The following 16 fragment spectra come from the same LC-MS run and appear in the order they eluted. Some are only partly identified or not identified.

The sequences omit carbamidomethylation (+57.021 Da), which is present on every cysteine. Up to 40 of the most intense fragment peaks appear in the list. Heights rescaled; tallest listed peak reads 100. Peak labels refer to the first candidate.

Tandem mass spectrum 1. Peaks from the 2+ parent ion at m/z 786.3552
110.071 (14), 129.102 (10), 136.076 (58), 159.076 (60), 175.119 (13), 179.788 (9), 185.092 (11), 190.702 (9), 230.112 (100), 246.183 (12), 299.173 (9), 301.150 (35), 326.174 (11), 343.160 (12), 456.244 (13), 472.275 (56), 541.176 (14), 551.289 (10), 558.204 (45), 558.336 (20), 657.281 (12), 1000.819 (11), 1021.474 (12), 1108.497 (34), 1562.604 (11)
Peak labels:
558.204 → y5
657.281 → y6 +V
1021.474 → y10
1108.497 → y11 +S
159.076 → b2 +TG
230.112 → b3 +A
301.150 → b4 +A
541.176 → y5-NH3
110.071 → immonium H
136.076 → immonium Y
Matches: {"TGAAYSGGHIVHGCAN": "very likely, 90%"}
Chemical formula: C65H98N22O22S

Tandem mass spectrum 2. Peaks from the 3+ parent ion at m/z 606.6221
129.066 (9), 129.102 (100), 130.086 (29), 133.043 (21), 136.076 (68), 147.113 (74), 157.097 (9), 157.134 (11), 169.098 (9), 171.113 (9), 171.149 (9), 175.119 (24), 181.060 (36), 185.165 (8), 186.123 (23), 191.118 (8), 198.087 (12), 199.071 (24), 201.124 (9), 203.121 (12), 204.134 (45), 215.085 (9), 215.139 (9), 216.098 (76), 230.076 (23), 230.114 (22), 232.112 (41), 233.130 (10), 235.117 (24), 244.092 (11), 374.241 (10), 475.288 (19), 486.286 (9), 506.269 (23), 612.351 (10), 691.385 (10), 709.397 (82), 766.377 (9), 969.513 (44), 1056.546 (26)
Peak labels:
147.113 → y1 +K
204.134 → y2 +G
374.241 → y4 +AV
475.288 → y5 +T
612.351 → y6 +H
709.397 → y7 +P
969.513 → y9 +PY
1056.546 → y10 +S
216.098 → b2 +SQ
129.102 → y1-H2O
130.086 → y1-NH3
186.123 → y2-H2O
691.385 → y7-H2O
198.087 → b2-H2O
199.071 → b2-NH3
157.097 → internal VG
171.113 → internal AV
230.076 → internal DN
230.114 → internal TQ
235.117 → internal PH
244.092 → internal QD
506.269 → internal PHTAV
136.076 → immonium Y
Matches: {"SQDNSTQSPYPHTAVGK at M+1": "near certain, 99%"}
Chemical formula: C76H117N23O29

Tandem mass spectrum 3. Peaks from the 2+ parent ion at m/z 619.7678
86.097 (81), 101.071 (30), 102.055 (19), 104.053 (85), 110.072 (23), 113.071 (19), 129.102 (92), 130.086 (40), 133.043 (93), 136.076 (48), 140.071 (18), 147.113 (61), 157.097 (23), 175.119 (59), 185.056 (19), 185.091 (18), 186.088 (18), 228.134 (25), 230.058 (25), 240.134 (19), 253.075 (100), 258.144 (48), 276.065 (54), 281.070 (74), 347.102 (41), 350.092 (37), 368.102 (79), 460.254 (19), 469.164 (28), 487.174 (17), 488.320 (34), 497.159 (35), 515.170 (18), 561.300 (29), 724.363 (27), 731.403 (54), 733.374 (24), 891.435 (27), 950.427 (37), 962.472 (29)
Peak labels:
175.119 → y1 +R
488.320 → y4 +TVL
731.403 → y7 +GAD
891.435 → y8 +C
962.472 → y9 +A
276.065 → b2 +CD
347.102 → b3 +A
133.043 → a1
86.097 → immonium L/I
Matches: {"CDACGADTVLR at M+1": "near certain, 99%"}
Chemical formula: C47H80N16O19S2

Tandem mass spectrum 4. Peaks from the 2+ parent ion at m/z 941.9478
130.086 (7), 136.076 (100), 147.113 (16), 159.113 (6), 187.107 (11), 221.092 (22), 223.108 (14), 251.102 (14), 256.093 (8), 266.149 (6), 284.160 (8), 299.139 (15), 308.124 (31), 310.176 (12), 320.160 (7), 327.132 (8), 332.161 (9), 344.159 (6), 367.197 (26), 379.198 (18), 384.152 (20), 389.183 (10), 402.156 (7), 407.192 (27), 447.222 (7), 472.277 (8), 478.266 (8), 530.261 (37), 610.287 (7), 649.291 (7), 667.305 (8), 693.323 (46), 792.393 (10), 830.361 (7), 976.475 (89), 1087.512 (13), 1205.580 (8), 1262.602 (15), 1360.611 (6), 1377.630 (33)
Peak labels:
147.113 → y1 +K
310.176 → y2 +Y
367.197 → y3 +G
530.261 → y4 +Y
693.323 → y5 +Y
792.393 → y6 +V
976.475 → y8 +PS
1205.580 → y10 +TQ
1262.602 → y11 +G
1377.630 → y12 +N(+0.98)
187.107 → b2 +VS
407.192 → b4 +YG
130.086 → y1-NH3
1087.512 → y9-NH3
1360.611 → y12-NH3
332.161 → b3-H2O
389.183 → b4-H2O
159.113 → a2
379.198 → a4
221.092 → internal YG
223.108 → internal SY-CO
251.102 → internal SY
266.149 → internal PSV-H2O
284.160 → internal PSV
299.139 → internal YY-CO
308.124 → internal SYG
320.160 → internal YGV
327.132 → internal YY
447.222 → internal PSVY
610.287 → internal PSVYY
667.305 → internal PSVYYG
136.076 → immonium Y
Matches: {"VSYGVN(+0.98)GTQPSVYYGYK": "near certain, 99%"}
Chemical formula: C87H123N19O28

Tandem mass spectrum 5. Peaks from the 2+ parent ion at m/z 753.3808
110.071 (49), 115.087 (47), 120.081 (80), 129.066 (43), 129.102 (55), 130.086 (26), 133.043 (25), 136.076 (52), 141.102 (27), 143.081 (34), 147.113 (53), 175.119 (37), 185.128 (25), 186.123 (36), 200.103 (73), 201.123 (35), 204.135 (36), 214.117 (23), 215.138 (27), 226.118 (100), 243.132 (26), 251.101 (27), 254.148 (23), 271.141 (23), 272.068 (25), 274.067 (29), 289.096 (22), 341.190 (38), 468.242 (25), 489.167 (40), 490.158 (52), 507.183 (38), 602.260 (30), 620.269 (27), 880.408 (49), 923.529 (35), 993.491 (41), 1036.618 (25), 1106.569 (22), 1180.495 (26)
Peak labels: no ion series assigned
Matches: not identified

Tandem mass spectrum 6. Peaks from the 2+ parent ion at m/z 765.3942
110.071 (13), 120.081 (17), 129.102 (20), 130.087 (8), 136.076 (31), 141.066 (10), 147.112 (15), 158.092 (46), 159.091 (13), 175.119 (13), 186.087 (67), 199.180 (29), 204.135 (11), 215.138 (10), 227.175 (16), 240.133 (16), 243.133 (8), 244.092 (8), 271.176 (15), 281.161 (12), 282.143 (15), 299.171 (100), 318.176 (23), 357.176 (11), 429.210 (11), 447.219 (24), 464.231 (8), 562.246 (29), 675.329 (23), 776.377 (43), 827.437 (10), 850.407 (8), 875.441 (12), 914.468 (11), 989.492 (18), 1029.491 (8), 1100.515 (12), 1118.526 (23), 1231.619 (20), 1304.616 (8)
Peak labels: no ion series assigned
Matches: unknown

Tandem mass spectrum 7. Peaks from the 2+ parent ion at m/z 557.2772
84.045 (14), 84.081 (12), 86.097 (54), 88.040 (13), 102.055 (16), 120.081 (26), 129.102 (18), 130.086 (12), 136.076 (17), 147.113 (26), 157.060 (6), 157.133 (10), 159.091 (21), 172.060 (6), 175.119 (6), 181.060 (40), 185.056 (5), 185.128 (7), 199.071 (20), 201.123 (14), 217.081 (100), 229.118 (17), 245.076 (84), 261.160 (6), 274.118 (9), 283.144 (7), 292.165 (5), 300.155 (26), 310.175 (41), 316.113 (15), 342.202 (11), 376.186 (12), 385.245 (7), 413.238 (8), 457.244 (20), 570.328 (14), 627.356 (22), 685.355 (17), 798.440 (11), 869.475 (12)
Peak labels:
147.113 → y1 +K
310.175 → y2 +Y
457.244 → y3 +F
570.328 → y4 +L
685.355 → y5 +D
798.440 → y6 +L
869.475 → y7 +A
245.076 → b2 +DE
316.113 → b3 +A
129.102 → y1-H2O
130.086 → y1-NH3
292.165 → y2-H2O
88.040 → a1
217.081 → a2
157.133 → internal AL-CO
185.128 → internal AL
201.123 → internal LD-CO
229.118 → internal LD
261.160 → internal LF
300.155 → internal ALD
342.202 → internal LDL
376.186 → internal DLF
413.238 → internal ALDL
84.045 → immonium E-H2O
84.081 → immonium K-NH3
86.097 → immonium L/I
102.055 → immonium E
120.081 → immonium F
136.076 → immonium Y
Matches: {"DEALDLFYK": "near certain, 99%"}
Chemical formula: C52H76N10O17

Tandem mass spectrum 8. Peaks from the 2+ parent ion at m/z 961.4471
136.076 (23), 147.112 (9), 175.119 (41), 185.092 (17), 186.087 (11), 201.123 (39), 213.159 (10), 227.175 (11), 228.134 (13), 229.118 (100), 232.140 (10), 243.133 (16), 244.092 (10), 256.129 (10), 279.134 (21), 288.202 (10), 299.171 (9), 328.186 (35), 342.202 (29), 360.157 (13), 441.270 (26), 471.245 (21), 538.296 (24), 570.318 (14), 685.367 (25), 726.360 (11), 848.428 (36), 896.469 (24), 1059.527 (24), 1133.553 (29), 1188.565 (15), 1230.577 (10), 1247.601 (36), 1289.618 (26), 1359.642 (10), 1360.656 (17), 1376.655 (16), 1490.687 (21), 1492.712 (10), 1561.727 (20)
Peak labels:
175.119 → y1 +R
288.202 → y2 +L
538.296 → y4 +SY
685.367 → y5 +F
848.428 → y6 +Y
1133.553 → y9 +GDI
1247.601 → y10 +N
1376.655 → y11 +E
1490.687 → y12 +N
1561.727 → y13 +A
229.118 → b2 +VE
360.157 → b3 +M
1230.577 → y10-NH3
201.123 → a2
186.087 → internal AN
244.092 → internal NE
136.076 → immonium Y
Matches: {"VEMANENGDIYFSYLR at M+1": "near certain, 99%"}
Chemical formula: C85H125N21O28S

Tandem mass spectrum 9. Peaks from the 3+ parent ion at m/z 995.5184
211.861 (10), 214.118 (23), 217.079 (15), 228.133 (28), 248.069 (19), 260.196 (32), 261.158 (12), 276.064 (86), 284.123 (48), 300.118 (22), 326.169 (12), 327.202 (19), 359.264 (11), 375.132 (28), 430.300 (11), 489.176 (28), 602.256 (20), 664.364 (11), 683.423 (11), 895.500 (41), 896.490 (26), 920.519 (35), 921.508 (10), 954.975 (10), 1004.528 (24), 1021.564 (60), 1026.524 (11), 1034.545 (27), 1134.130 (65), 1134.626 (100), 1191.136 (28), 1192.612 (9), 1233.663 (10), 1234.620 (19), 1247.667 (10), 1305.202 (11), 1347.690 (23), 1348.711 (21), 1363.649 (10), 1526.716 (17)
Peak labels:
260.196 → y2 +LK
359.264 → y3 +V
430.300 → y4 +A
1233.663 → y12
1134.130 → y21²⁺
1191.136 → y22²⁺ +N
1247.667 → y23²⁺ +L
276.064 → b2 +DC
375.132 → b3 +V
489.176 → b4 +N
602.256 → b5 +L
248.069 → a2
228.133 → internal GGL
326.169 → internal PEV
327.202 → internal VNL
1134.626 → y21²⁺+i
Matches: {"DCVNLNPEVIRPIDNPYSQTGGLAVLK at M+2": "very likely, 90%"}
Chemical formula: C130H212N36O42S

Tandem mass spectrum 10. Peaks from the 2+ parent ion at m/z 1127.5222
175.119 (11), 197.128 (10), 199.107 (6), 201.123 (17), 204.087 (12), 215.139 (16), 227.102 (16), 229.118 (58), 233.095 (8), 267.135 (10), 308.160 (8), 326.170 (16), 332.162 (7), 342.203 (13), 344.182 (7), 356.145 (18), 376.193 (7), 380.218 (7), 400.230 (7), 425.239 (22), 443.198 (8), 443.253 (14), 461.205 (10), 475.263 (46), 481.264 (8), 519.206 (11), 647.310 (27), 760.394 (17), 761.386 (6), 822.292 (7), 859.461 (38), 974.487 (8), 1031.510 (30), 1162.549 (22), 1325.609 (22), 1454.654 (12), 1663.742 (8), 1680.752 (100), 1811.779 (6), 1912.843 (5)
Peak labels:
175.119 → y1 +R
376.193 → y3 +NS
475.263 → y4 +V
647.310 → y6 +GD
760.394 → y7 +I
859.461 → y8 +V
974.487 → y9 +D
1031.510 → y10 +G
1162.549 → y11 +M
1325.609 → y12 +Y
1454.654 → y13 +E
1680.752 → y15 +PE
1811.779 → y16 +M
1912.843 → y17 +T
342.203 → b3 +VE(+14.02)V
443.253 → b4 +T
1663.742 → y15-NH3
425.239 → b4-H2O
215.139 → a2
199.107 → internal PE-CO
201.123 → internal VT
227.102 → internal PE
233.095 → internal TM
326.170 → internal E(+14.02)VT-H2O
332.162 → internal VTM
344.182 → internal E(+14.02)VT
356.145 → internal PEE
519.206 → internal PEEY
Matches: {"VE(+14.02)VTMPEEYMGDVIGDVNSR": "long shot, 30%", "anything else": "likely, 70%"}

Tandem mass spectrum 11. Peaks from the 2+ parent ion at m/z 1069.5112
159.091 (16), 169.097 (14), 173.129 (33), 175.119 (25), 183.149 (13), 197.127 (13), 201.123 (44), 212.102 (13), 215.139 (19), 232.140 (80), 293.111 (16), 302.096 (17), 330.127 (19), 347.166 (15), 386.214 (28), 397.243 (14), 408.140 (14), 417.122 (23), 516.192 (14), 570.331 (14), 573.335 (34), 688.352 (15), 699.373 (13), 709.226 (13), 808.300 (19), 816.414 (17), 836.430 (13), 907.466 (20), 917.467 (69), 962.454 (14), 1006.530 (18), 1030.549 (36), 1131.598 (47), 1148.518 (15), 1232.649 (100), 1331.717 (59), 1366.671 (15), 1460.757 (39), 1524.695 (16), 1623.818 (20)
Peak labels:
175.119 → y1 +R
962.454 → y7
1148.518 → y9 +AD
1524.695 → y12 +YNV
159.091 → immonium W
Matches: {"IWEAIYNVADEEIWETR at M+1": "long shot, 35%", "SLPREESAGAAPGEGPEGVDGR": "long shot, 5%", "anything else": "toss-up, 60%"}

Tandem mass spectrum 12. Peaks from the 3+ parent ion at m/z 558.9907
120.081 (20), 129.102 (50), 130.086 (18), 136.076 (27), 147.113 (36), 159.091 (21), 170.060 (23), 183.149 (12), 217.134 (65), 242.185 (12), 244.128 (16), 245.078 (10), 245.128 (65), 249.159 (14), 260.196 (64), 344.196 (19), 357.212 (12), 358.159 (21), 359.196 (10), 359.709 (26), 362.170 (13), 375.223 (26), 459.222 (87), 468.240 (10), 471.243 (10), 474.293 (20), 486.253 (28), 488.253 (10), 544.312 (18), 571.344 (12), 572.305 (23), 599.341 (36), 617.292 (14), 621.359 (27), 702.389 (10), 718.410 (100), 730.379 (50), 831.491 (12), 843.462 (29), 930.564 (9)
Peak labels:
147.113 → y1 +K
260.196 → y2 +L
375.223 → y3 +D
474.293 → y4 +V
621.359 → y5 +F
718.410 → y6 +P
359.709 → y6²⁺
831.491 → y7 +L
245.128 → b2 +MI
488.253 → b4 +KD
617.292 → b5 +E
730.379 → b6 +L
843.462 → b7 +I
129.102 → y1-H2O
130.086 → y1-NH3
242.185 → y2-H2O
357.212 → y3-H2O
217.134 → a2
702.389 → a6
244.128 → internal KD
245.078 → internal DE
344.196 → internal PFV
358.159 → internal DEL
362.170 → internal FVD
459.222 → internal PFVD
471.243 → internal DELI
486.253 → internal IKDE
572.305 → internal PFVDL
120.081 → immonium F
Matches: {"MIKDELILPFVDLK at M+1": "near certain, 99%"}
Chemical formula: C79H132N16O21S

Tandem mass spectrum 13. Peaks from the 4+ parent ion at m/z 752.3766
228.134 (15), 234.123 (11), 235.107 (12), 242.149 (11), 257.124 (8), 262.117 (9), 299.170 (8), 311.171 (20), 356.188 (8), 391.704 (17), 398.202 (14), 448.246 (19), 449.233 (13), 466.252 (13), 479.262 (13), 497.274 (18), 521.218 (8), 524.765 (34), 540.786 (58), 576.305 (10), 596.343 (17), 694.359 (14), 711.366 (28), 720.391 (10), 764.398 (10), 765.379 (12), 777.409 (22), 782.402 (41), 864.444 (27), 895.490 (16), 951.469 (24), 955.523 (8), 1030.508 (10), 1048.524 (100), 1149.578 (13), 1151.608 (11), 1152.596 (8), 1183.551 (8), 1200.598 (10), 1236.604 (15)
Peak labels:
449.233 → y4
720.391 → y7 +GTL
777.409 → y8 +G
864.444 → y9 +S
951.469 → y10 +S
1048.524 → y11 +P
524.765 → y11²⁺
1149.578 → y12 +T
1236.604 → y13 +S
311.171 → b3 +PVN
398.202 → b4 +S
497.274 → b5 +V
596.343 → b6 +V
711.366 → b7 +D
782.402 → b8 +A
895.490 → b9 +L
1151.608 → b12 +QGA
1030.508 → y11-H2O
479.262 → b5-H2O
764.398 → b8-H2O
765.379 → b8-NH3
228.134 → internal LN
234.123 → internal NF-CO
235.107 → internal FS
242.149 → internal LQ
257.124 → internal QGA
262.117 → internal NF
299.170 → internal LQG
Matches: {"PVNSVVDALQGAVAGMNFSTPSSGGTLNSTK": "near certain, 99%"}
Chemical formula: C127H208N36O46S

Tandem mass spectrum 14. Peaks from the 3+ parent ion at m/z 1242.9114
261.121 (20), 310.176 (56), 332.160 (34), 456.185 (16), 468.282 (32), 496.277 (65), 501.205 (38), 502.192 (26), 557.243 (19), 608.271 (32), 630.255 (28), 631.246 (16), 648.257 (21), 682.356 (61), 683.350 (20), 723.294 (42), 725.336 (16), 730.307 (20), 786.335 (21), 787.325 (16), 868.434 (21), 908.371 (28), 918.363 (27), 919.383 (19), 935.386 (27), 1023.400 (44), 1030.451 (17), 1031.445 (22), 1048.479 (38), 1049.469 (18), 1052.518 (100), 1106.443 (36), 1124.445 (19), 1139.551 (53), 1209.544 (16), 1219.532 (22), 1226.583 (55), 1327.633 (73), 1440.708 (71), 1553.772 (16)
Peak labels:
310.176 → y2 +YK
496.277 → y4 +SV
682.356 → y5 +W
868.434 → y6 +W
1052.518 → y8 +PS
1139.551 → y9 +S
1226.583 → y10 +S
1327.633 → y11 +T
1440.708 → y12 +L
648.257 → b6
935.386 → b9 +VGM
1048.479 → b10 +I
1209.544 → y10-NH3
501.205 → b5-H2O
502.192 → b5-NH3
630.255 → b6-H2O
730.307 → b7-NH3
786.335 → b8-H2O
787.325 → b8-NH3
918.363 → b9-NH3
1030.451 → b10-H2O
1031.445 → b10-NH3
261.121 → internal PY
332.160 → internal PYA
608.271 → internal PYAFE
723.294 → internal PYAFED
Matches: {"EAGNFEVGMIPYAFEDGQDTILTSSPSWWSVYK at M+2": "very likely, 90%"}
Chemical formula: C171H242N38O54S

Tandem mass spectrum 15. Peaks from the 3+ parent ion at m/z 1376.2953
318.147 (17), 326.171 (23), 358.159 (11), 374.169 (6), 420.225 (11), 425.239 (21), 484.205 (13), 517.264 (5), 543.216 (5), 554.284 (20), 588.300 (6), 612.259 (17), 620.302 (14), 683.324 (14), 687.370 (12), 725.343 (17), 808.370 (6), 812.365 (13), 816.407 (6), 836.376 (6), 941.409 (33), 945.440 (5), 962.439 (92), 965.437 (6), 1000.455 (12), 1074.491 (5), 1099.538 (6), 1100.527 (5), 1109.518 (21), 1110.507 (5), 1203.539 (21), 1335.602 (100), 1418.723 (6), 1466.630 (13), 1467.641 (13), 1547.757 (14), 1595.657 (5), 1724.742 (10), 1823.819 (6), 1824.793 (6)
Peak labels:
420.225 → y3 +CLK
620.302 → y5 +AE
808.370 → y7 +GM
962.439 → y9 +PG
1109.518 → y10 +F
1335.602 → y12 +PE
1466.630 → y13 +M
1724.742 → y15 +EE
1823.819 → y16 +V
588.300 → b5
687.370 → b6 +V
816.407 → b7 +E
945.440 → b8 +E
1074.491 → b9 +E
1203.539 → b10 +E
1824.793 → y31-H2O²⁺
326.171 → internal PVE
358.159 → internal EVE
374.169 → internal PEF
425.239 → internal VPVE
484.205 → internal PEEQ
554.284 → internal PVEVE
612.259 → internal PEEQQ
683.324 → internal PVEVEE
725.343 → internal PEEQQI
1467.641 → y13+i
Matches: {"YVPVEVEEEEPEEQQIFQVVEEMPEFPGGMAECLK at M+2": "very likely, 85%", "anything else": "long shot, 15%"}
Chemical formula: C182H274N40O63S3

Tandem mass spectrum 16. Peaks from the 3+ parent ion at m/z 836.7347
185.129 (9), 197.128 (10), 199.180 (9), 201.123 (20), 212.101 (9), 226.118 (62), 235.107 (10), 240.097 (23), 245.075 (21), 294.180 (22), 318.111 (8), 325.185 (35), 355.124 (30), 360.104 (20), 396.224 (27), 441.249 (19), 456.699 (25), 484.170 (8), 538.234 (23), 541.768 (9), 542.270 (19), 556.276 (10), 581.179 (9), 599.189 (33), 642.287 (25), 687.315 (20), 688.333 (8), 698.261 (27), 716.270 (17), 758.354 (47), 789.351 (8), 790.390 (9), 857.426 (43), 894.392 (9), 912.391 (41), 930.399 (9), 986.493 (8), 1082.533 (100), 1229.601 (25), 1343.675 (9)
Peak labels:
294.180 → y2 +FK
441.249 → y3 +F
556.276 → y4 +D
687.315 → y5 +M
758.354 → y6 +A
857.426 → y7 +V
1082.533 → y9 +PQ
541.768 → y9²⁺
1229.601 → y10 +F
716.270 → b6
930.399 → b8 +LT
240.097 → b2-H2O
355.124 → b3-H2O
484.170 → b4-H2O
599.189 → b5-H2O
698.261 → b6-H2O
912.391 → b8-H2O
185.129 → internal AL
226.118 → internal PQ
235.107 → internal YA
245.075 → internal DE
318.111 → internal AMD
325.185 → internal PQV
360.104 → internal DED
396.224 → internal PQVA
642.287 → internal PQVAMD
542.270 → y9²⁺+i
Matches: {"EQDEDVLTYALFPQVAMDFFK at M+2": "near certain, 99%"}
Chemical formula: C116H168N24O36S

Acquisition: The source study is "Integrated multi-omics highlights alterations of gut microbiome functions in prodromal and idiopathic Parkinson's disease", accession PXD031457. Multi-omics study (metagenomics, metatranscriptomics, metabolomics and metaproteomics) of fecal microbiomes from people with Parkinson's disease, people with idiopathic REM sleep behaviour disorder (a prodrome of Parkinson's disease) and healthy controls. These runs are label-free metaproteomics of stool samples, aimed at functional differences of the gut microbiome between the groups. The sample: organism: human gut metagenome; material: feces. Digestion enzyme: trypsin. Instrument used: Q Exactive HF.